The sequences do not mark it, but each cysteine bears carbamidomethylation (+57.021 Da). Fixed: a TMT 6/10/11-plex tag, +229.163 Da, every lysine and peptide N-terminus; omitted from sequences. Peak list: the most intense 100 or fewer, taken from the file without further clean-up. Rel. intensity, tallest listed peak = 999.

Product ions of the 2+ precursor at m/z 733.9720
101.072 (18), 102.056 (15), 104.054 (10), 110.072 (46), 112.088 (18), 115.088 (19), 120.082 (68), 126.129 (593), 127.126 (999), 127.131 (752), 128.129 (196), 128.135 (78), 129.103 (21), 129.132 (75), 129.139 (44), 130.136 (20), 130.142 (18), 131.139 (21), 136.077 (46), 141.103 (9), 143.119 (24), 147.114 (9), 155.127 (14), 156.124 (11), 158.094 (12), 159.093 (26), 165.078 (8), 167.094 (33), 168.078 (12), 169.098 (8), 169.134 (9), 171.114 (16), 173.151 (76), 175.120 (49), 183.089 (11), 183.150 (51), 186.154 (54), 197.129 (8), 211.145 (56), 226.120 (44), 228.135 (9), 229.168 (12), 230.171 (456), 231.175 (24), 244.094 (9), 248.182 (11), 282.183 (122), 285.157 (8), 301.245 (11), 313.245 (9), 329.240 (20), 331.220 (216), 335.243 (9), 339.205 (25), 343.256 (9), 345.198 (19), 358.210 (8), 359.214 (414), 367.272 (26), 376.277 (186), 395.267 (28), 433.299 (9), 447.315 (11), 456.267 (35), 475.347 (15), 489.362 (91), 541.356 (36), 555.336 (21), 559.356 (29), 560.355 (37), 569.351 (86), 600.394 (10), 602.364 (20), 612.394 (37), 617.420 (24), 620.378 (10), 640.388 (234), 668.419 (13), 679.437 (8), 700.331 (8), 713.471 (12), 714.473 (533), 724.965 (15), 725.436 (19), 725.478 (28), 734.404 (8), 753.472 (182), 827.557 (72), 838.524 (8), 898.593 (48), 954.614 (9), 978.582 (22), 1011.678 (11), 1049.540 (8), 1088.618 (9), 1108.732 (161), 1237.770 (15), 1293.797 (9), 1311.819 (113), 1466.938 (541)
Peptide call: EPLALPQLK
Certainty: almost certain, 99%
Calculated monoisotopic mass: 1465.9274 Da
Explained intensity: 85%
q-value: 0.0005
Protein: Thymidylate synthase (thyA, Q0K889)
Location: 223-231
Taxon: Cupriavidus necator
Observed mass: 1465.929 Da
Peak annotations: 376.277 = y1 +K, 489.362 = y2 +L, 617.420 = y3 +Q, 714.473 = y4 +P, 827.557 = y5 +L, 898.593 = y6 +A, 1011.678 = y7 +L, 1108.732 = y8 +P, 359.214 = b1 +E, 456.267 = b2 +P, 569.351 = b3 +L, 640.388 = b4 +A, 753.472 = b5 +L, 978.582 = b7 +PQ, 600.394 = y3-NH3, 331.220 = a1, 541.356 = a3, 612.394 = a4, 725.478 = a5, 724.965 = prec-H2O++, 1466.938 = prec, 183.150 = internal-PL-CO, 211.145 = internal-PL, 226.120 = internal-PQ, 282.183 = internal-PLA, 339.205 = internal-LPQ, 395.267 = internal-PLAL, 620.378 = internal-PLALPQ, 101.072 = imm(Q), 102.056 = imm(E), 230.171 = cleaved tag, 126.129 = reporter ion, 127.126 = reporter ion, 127.131 = reporter ion, 128.129 = reporter ion, 128.135 = reporter ion, 129.132 = reporter ion, 129.139 = reporter ion, 130.136 = reporter ion, 130.142 = reporter ion, 131.139 = reporter ion, 231.175 = cleaved tag 13C

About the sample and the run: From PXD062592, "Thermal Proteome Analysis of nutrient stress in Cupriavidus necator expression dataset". The material is from Cupriavidus necator H16. Recorded for this sample: strain: H16; material: cells. The proteins had been digested by trypsin. Instrument of acquisition: Q Exactive. Charge deconvolution was applied to those fragments whose charge was readable.